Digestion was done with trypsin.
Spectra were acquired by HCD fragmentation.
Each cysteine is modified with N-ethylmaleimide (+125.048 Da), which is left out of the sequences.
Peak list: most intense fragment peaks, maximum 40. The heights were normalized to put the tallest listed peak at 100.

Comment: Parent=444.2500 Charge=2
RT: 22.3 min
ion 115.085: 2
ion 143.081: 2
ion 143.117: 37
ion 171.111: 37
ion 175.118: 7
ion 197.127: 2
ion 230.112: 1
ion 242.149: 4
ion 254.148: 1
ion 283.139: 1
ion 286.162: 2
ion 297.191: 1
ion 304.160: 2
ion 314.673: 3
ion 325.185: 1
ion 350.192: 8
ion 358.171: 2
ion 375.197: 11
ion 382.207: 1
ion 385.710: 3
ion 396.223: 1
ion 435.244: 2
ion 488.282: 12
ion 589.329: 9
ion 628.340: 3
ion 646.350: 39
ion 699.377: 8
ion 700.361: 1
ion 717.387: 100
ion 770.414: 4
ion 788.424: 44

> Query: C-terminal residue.
R (arginine).

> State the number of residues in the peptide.
9 amino acid residues.

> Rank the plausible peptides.
VAAGTIAER
Estimated confidence: secure, 99%

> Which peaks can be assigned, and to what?
115.085 AA-CO internal | 143.081 AA internal | 143.117 a2 | 171.111 b2 | 175.118 y1 | 230.112 AGT internal | 242.149 b3 | 286.162 y5-H2O 2+ | 304.160 y2 | 314.673 y6-H2O 2+ | 350.192 y7-H2O 2+ | 358.171 y3-NH3 | 375.197 y3 | 382.207 b5-H2O | 385.710 y8-H2O 2+ | 435.244 parent-H2O 2+ | 488.282 y4 | 589.329 y5 | 628.340 y6-H2O | 646.350 y6 | 699.377 y7-H2O | 700.361 y7-NH3 | 717.387 y7 | 770.414 y8-H2O | 788.424 y8

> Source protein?
Chorismate synthase (Rt10032_c05g2484, A0A511KDL1, Rhodotorula toruloides), residues 133 to 141; it is shared, with other genes numbering 3.